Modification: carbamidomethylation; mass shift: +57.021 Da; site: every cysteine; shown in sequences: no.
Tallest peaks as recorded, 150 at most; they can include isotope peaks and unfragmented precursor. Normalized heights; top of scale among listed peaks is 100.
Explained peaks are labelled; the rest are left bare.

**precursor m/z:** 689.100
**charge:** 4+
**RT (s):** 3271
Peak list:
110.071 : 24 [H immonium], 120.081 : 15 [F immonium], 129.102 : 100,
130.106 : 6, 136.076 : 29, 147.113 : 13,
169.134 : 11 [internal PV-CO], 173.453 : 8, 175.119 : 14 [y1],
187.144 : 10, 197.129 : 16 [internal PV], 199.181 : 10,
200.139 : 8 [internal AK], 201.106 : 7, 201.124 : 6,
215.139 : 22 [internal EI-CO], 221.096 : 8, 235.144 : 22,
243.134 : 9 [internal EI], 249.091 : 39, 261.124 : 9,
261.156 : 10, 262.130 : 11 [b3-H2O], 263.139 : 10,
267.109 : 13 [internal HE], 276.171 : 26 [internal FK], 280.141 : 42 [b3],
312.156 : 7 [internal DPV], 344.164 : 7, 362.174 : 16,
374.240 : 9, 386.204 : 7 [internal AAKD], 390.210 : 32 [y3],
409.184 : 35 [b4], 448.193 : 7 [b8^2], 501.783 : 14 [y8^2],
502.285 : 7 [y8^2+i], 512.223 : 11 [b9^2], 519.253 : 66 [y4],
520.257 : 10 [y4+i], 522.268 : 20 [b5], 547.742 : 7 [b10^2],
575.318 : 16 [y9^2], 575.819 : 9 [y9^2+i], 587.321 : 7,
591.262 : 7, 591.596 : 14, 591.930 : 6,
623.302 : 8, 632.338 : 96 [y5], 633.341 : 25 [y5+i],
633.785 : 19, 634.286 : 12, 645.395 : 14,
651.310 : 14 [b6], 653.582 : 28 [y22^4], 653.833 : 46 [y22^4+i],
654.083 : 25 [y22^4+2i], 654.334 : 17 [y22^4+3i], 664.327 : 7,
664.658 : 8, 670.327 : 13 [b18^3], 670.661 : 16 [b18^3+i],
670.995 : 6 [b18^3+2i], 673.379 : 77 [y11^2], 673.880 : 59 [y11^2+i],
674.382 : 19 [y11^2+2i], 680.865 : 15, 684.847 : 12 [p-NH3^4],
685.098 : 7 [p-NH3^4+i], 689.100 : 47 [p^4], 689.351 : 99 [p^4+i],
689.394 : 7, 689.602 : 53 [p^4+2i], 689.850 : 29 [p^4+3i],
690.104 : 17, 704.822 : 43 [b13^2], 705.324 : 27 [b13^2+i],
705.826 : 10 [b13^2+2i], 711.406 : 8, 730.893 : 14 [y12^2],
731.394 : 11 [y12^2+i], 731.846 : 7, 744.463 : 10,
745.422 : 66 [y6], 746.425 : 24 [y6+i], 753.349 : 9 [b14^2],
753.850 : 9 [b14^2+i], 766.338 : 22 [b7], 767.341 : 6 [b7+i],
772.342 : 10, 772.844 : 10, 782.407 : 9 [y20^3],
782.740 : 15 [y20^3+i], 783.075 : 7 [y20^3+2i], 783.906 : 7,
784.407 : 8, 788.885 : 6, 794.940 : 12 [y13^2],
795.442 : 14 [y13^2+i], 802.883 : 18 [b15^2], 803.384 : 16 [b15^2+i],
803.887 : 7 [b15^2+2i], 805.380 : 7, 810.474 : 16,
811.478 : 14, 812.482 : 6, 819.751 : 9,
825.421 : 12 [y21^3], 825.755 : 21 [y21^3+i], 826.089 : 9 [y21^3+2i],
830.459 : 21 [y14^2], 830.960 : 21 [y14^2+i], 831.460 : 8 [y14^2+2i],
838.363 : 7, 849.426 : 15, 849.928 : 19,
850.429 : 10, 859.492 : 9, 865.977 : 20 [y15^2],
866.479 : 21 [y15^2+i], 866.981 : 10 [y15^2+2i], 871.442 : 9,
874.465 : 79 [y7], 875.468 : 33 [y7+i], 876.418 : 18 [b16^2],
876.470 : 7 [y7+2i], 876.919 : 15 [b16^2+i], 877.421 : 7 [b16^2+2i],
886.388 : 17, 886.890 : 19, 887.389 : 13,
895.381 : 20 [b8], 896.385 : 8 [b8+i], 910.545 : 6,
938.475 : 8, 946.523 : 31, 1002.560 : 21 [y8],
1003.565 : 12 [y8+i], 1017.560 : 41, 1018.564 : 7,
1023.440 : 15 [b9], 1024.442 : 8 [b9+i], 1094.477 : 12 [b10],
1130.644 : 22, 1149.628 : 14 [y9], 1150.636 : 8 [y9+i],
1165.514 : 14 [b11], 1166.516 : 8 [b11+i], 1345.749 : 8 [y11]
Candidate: AAHEIEDEQAAKDPVFKEILESQR
Confidence: very strong, 99%
Not ruled out: nothing close
Mods: none
Share of listed intensity explained: 71%
Bond coverage: 21 of 23
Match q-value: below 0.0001
Protein: Periplasmic monocarboxylate binding protein of TRAP transport system (SMUL_1915, A0AA86E018)
Order not fixed by the main ion series: S22-Q23

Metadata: Species listed for the study: Sulfurospirillum multivorans and Sulfurospirillum cavolei NBRC 109482. Experimental condition: material: cells; extract: crude extract, short SDS gel cleanup. The proteins had been digested by trypsin. The measurements used Orbitrap Fusion as the mass spectrometer and HCD for fragmentation.